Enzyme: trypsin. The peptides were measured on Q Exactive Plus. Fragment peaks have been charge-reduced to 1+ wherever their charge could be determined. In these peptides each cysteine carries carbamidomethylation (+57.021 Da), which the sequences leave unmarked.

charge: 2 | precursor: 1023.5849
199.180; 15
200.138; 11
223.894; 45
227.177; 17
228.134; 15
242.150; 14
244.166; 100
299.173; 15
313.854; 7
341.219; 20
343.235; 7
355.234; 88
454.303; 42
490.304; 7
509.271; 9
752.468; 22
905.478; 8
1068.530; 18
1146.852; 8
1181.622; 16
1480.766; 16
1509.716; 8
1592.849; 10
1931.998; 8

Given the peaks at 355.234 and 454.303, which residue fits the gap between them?
Gap of 99.069 observed, consistent with residue mass 99.068 for valine (V).

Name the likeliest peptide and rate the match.
IIQVLNALLYNSVDFVPK, probability 99%

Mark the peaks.
199.180 is a2 | 200.138 is internal QV-CO | 227.177 is b2 | 228.134 is internal QV | 242.150 is internal IQ | 244.166 is y2 | 299.173 is internal LNA | 341.219 is internal IQV | 343.235 is y3 | 355.234 is b3 | 454.303 is b4 | 490.304 is y4 | 752.468 is b7 | 905.478 is y8 | 1068.530 is y9 | 1181.622 is y10

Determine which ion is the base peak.
What appears at m/z 244.166 is y2, namely the last 2 residues (PK), charge 1+.

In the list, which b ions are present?
b2, b3, b4 and b7.